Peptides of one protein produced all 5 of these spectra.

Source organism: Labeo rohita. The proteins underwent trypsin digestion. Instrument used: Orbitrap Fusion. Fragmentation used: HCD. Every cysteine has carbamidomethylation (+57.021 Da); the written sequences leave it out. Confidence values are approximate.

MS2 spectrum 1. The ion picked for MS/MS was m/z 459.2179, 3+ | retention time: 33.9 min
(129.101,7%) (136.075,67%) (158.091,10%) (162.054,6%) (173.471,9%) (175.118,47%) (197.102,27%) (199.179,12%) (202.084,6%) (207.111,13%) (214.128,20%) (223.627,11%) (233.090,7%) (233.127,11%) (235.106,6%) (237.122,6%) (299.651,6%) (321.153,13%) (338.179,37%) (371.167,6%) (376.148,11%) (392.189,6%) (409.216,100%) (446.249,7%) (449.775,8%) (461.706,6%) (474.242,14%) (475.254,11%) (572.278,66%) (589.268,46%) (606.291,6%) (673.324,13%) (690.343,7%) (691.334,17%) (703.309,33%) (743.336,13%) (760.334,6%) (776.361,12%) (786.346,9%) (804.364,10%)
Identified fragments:
m/z 136.075: imm. Y
m/z 158.091: y1-NH3+
m/z 175.118: y1+
m/z 197.102: b2-NH3+
m/z 207.111: internal-YA-CO
m/z 214.128: b2+
m/z 235.106: internal-YA
m/z 321.153: y2-NH3+
m/z 338.179: y2+
m/z 376.148: internal-PYD
m/z 392.189: y3-NH3+
m/z 409.216: y3+
m/z 446.249: a4+
m/z 474.242: b4+
m/z 572.278: y4+
m/z 589.268: b5+
m/z 673.324: y5+
m/z 703.309: b6+
m/z 776.361: a7+
m/z 786.346: b7-H2O+
m/z 804.364: b7+
Proposed peptide: GRPYDNTYAYR (prob. 99%)

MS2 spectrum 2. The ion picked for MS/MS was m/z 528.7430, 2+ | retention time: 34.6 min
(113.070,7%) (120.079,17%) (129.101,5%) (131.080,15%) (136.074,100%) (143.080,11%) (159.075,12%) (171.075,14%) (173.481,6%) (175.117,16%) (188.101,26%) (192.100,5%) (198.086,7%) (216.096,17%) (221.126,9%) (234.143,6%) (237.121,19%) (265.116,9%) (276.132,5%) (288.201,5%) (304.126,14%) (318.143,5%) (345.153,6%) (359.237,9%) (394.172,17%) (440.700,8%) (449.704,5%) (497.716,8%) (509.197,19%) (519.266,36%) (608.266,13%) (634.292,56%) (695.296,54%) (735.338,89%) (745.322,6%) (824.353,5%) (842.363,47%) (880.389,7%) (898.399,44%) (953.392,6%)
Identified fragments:
m/z 131.080: a2+
m/z 136.074: imm. Y
m/z 159.075: b2+
m/z 175.117: y1+
m/z 237.121: internal-TY-CO
m/z 265.116: internal-TY
m/z 288.201: y2+
m/z 304.126: b3-H2O+
m/z 345.153: internal-CAI
m/z 359.237: y3+
m/z 440.700: y7-H2O++
m/z 449.704: y7++
m/z 519.266: y4+
m/z 634.292: y5+
m/z 735.338: y6+
m/z 880.389: y7-H2O+
m/z 898.399: y7+
Proposed peptide: GTYTDCAIR (prob. 99%)
Probably co-isolated: NTFSVDCSK, 2+, precursor 529.24. Ions: b2+ 216.096, y2+ 234.143, y3+ 394.172, y4+ 509.197, y5+ 608.266, y6+ 695.296, y7+ 842.363

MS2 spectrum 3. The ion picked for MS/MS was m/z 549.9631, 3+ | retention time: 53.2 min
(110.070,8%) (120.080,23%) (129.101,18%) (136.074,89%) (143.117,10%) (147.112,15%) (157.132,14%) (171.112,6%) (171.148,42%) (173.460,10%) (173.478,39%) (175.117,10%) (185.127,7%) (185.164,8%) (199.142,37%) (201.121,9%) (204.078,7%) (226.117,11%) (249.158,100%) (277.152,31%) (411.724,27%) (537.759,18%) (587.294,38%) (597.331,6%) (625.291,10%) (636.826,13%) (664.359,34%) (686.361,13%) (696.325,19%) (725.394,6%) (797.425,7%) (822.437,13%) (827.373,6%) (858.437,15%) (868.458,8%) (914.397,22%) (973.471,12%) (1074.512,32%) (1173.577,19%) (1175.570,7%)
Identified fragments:
m/z 110.070: imm. H
m/z 129.101: y1-H2O+
m/z 136.074: imm. Y
m/z 147.112: y1+
m/z 171.148: internal-VV-CO
m/z 199.142: internal-VV
m/z 201.121: internal-VT
m/z 249.158: a2+
m/z 277.152: b2+
m/z 537.759: y10++
m/z 587.294: y11++
m/z 636.826: y12++
m/z 664.359: y6+
m/z 686.361: y13++
m/z 858.437: y8+
m/z 973.471: y9+
m/z 1074.512: y10+
m/z 1173.577: y11+
Proposed peptide: YIVVVTDGHPVTGYK (prob. 99%)

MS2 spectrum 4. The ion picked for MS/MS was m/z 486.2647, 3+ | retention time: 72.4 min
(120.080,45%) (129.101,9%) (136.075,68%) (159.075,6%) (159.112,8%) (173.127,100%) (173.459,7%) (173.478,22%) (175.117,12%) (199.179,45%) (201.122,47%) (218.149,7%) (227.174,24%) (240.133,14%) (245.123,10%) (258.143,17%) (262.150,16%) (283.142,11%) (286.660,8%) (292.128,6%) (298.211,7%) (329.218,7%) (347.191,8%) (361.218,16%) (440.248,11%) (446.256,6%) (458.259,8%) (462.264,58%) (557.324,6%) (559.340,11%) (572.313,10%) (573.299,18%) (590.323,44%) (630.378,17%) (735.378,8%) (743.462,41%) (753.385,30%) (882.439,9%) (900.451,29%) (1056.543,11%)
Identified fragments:
m/z 120.080: imm. F
m/z 136.075: imm. Y
m/z 159.075: internal-TG
m/z 173.127: a2+
m/z 175.117: y1+
m/z 201.122: b2+
m/z 240.133: internal-VTG-H2O
m/z 245.123: y2-NH3+
m/z 258.143: internal-VTG
m/z 262.150: y2+
m/z 286.660: y5-H2O++
m/z 292.128: internal-YQ
m/z 361.218: y3+
m/z 440.248: b5-H2O+
m/z 458.259: b5+
m/z 462.264: y4+
m/z 557.324: b6+
m/z 572.313: y5-H2O+
m/z 573.299: y5-NH3+
m/z 590.323: y5+
m/z 735.378: y6-H2O+
m/z 753.385: y6+
m/z 882.439: y7-H2O+
m/z 900.451: y7+
m/z 1056.543: y9+
Proposed peptide: SLVTGVFYQTVSR (prob. 99%)
Probably co-isolated: LLLALVEAK, 2+, precursor 485.32. Ions: y2+ 218.149, b2+ 227.174, y3+ 347.191, y4+ 446.256, y5+ 559.340, y6+ 630.378, y7+ 743.462

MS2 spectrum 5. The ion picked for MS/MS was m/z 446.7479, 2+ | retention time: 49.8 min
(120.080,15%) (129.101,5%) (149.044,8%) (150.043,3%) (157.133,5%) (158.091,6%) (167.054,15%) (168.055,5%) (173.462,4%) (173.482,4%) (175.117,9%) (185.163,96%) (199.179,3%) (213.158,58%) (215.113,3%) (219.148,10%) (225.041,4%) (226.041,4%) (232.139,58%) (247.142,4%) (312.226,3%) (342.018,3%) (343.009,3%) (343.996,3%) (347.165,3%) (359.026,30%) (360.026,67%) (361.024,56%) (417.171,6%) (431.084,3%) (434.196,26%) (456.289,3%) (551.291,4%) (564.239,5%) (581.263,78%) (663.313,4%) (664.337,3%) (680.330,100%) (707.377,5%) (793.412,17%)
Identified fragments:
m/z 120.080: imm. F
m/z 158.091: y1-NH3+
m/z 175.117: y1+
m/z 185.163: a2+
m/z 213.158: b2+
m/z 215.113: y2-NH3+
m/z 219.148: internal-VF-CO
m/z 232.139: y2+
m/z 247.142: internal-VF
m/z 312.226: b3+
m/z 347.165: y3+
m/z 417.171: y4-NH3+
m/z 434.196: y4+
m/z 564.239: y5-NH3+
m/z 581.263: y5+
m/z 680.330: y6+
m/z 793.412: y7+
Proposed peptide: VLVFSDGR (prob. 99%)

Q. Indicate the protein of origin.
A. Tryptophan 2,3-dioxygenase (TDO2, A0A498NRY6).

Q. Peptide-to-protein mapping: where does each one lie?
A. GTYTDCAIR (398-406), YIVVVTDGHPVTGYK (424-438), VLVFSDGR (1191-1198), GRPYDNTYAYR (1242-1252), SLVTGVFYQTVSR (1262-1274).

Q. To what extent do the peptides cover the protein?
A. Coverage by residue: 56 of 1278 (4%).